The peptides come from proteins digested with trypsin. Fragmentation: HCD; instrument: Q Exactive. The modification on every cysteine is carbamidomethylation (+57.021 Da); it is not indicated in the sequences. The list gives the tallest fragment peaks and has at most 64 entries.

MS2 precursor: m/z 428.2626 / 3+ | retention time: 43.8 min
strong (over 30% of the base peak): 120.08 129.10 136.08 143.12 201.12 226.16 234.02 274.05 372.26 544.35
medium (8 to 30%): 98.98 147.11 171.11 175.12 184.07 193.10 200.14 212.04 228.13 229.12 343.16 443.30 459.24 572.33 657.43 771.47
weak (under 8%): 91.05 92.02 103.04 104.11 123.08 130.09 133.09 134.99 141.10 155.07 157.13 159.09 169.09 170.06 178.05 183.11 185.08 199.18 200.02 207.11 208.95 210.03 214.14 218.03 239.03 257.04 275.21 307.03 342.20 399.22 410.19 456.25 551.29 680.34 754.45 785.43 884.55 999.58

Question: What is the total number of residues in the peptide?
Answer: Number of residues: 12.

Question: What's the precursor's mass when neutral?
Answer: 1281.766 Da, obtained as 3 × (m/z − 1.00728).

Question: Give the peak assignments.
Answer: 147.11 -> y1 +K, 275.21 -> y2 +K, 372.26 -> y3 +P, 443.30 -> y4 +A, 544.35 -> y5 +T, 657.43 -> y6 +I, 771.47 -> y7 +N, 884.55 -> y8 +L, 999.58 -> y9 +D, 171.11 -> b2 +GL, 399.22 -> b4 +ID, 129.10 -> y1-H2O, 130.09 -> y1-NH3, 754.45 -> y7-NH3, 143.12 -> a2, 342.20 -> LID internal, 343.16 -> DLN internal, 456.25 -> IDLN internal

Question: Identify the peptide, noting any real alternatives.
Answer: GLIDLNITAPKK 99%

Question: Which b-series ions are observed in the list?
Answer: b2 and b4.

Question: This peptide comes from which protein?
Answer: Clathrin interactor EPSIN 1 (EPSIN1, Q8VY07), residues 469 to 480; number of other genes with the same peptide: 3.

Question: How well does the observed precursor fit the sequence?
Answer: Referenced to the computed m/z of 428.2625, the error is +0.3 ppm.

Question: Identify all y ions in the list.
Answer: y1, y2, y3, y4, y5, y6, y7, y8 and y9.